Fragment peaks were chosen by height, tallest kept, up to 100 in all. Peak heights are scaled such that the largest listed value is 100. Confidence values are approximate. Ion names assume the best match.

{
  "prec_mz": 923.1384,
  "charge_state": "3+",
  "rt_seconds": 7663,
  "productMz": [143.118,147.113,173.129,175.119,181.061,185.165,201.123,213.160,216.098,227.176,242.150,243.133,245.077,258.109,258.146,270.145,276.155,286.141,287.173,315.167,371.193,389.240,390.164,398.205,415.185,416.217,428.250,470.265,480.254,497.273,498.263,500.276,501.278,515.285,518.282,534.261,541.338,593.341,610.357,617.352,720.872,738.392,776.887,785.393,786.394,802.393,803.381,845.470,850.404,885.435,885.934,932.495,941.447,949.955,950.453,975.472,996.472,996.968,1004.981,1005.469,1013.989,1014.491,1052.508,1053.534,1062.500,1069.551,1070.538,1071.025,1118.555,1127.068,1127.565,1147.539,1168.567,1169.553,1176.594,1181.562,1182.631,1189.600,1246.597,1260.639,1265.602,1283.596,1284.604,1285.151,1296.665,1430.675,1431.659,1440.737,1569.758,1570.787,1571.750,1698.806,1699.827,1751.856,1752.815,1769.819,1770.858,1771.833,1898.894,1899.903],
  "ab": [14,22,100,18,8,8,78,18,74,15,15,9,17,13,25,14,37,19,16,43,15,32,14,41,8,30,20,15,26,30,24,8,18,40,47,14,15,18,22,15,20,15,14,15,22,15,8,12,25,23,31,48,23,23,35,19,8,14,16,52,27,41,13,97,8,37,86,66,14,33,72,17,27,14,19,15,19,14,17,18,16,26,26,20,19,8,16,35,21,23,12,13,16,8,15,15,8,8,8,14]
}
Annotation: 147.113 y1 +K; 276.155 y2 +E; 389.240 y3 +I; 518.282 y4 +E; 617.352 y5 +V; 845.470 y7 +DL; 932.495 y8 +S; 1069.551 y9 +H; 1182.631 y10 +L; 1296.665 y11 +N; 1440.737 y13 +GS; 720.872 y13++; 1569.758 y14 +E; 785.393 y14++; 1698.806 y15 +E; 885.435 y16++ +A; 1898.894 y17 +E; 949.955 y17++; 1013.989 y18++ +Q; 1070.538 y19++ +L; 1127.068 y20++ +L; 1176.594 y21++ +V; 201.123 b2 +SL; 416.217 b4 +SQ; 515.285 b5 +V; 258.146 y2-H2O; 500.276 y4-H2O; 776.887 y14-NH3++; 1751.856 y16-H2O; 1752.815 y16-NH3; 941.447 y17-NH3++; 1004.981 y18-H2O++; 1005.469 y18-NH3++; 1118.555 y20-NH3++; 270.145 b3-H2O; 398.205 b4-H2O; 497.273 b5-H2O; 498.263 b5-NH3; 610.357 b6-H2O; 1181.562 b22-NH3++; 173.129 a2; 185.165 internal-VL-CO; 213.160 internal-VL; 216.098 internal-SQ; 227.176 internal-LL; 242.150 internal-LQ; 243.133 internal-EI; 258.109 internal-QE; 315.167 internal-SQV; 371.193 internal-LQE; 428.250 internal-LSQV; 885.934 y16++ isotope; 950.453 y17++ isotope; 1014.491 y18++ isotope; 1127.565 y20++ isotope; 1899.903 y17 isotope
Best match: SLSQVLLQEAEEGSNLHSDLVEIEK
Probability: 99%
Alternatives: nothing close
Mods: none | Matched intensity: 66% | Bonds covered: 20 of 24 | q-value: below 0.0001 | Protein's organism: Bdellovibrio bacteriovorus | Neutral mass: 2766.393 Da | Order taken from the database: S1-L2, S3-Q4, G13-S14, D19-L20
Another precursor seems to contribute: AVDEFDDPEYALSFAR, 2+, precursor 922.92. Ions: 175.119 y1; 286.141 b3; 415.185 b4; 480.254 y4; 593.341 y5; 1053.534 y9; 1168.567 y10; 1283.596 y11

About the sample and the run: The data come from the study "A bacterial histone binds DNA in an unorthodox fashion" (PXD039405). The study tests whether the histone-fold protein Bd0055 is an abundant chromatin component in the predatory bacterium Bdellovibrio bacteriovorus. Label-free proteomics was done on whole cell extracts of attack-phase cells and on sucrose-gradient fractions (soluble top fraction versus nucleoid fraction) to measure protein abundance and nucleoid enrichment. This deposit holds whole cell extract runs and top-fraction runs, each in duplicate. Sample conditions: organism: Bdellovibrio bacteriovorus; material: cells; extract: whole cell extract; method: Q Exactive, HCD, 120 min gradient. Proteins were digested with trypsin. Fragmentation was carried out by HCD.